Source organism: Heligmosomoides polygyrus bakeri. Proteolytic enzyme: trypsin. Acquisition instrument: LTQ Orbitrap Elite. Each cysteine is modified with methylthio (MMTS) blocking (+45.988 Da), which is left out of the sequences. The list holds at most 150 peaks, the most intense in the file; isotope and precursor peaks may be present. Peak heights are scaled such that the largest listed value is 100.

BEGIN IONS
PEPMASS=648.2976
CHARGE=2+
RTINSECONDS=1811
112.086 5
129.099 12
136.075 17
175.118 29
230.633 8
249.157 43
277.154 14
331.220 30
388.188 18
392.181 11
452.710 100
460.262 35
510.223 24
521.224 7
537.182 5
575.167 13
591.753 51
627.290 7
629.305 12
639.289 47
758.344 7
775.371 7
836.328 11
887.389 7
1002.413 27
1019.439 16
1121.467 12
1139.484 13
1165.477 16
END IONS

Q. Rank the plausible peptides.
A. IYDEEADERR (99%)

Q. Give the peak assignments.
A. 175.118 is y1+ | 331.220 is y2+ | 460.262 is y3+ | 775.371 is y6+ | 388.188 is y6++ | 452.710 is y7++ | 1019.439 is y8+ | 510.223 is y8++ | 591.753 is y9++ | 277.154 is b2+ | 392.181 is b3+ | 521.224 is b4+ | 836.328 is b7+ | 1121.467 is b9+ | 629.305 is y5-NH3+ | 758.344 is y6-NH3+ | 887.389 is y7-NH3+ | 1002.413 is y8-NH3+ | 1165.477 is y9-NH3+ | 249.157 is a2+ | 639.289 is parent-H2O++ | 537.182 is int YDEE | 112.086 is immonium R-NH3 | 136.075 is immonium Y

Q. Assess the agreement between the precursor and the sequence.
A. With a calculated m/z of 648.2968, the error comes to +1.3 ppm.

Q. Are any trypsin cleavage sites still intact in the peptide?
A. The enzyme failed to cut after R9, giving a count of 1.

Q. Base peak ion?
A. The peak at m/z 452.710 belongs to y7++, i.e. the last 7 residues (EEADERR), charge 2+.